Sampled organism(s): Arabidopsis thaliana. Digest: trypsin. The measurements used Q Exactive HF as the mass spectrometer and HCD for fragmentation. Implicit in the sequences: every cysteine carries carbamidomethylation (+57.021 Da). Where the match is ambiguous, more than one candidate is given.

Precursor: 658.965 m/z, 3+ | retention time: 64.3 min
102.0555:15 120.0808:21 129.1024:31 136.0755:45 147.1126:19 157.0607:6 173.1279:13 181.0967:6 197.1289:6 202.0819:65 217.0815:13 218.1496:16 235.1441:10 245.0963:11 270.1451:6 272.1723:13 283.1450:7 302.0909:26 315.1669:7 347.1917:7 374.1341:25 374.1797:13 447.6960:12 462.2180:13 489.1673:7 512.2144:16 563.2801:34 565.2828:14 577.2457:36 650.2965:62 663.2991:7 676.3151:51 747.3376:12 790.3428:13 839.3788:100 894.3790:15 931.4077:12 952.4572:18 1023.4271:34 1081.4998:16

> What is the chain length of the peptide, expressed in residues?
The peptide has 16 residues.

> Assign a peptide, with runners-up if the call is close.
KFMQDPM[Oxidation]EIYVDDEAK
Certainty: almost certain, 99%

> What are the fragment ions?
147.1126  y1
218.1496  y2
347.1917  y3
462.2180  y4
577.2457  y5
676.3151  y6
839.3788  y7
952.4572  y8
1081.4998  y9
663.2991  y11++
650.2965  b5
374.1797  b6++
894.3790  b7
447.6960  b7++
1023.4271  b8
512.2144  b8++
129.1024  y1-H2O
245.0963  int(PM[Oxidation])
489.1673  int(DPM[Oxidation]E)
102.0555  Imm-E
120.0808  Imm-F
136.0755  Imm-Y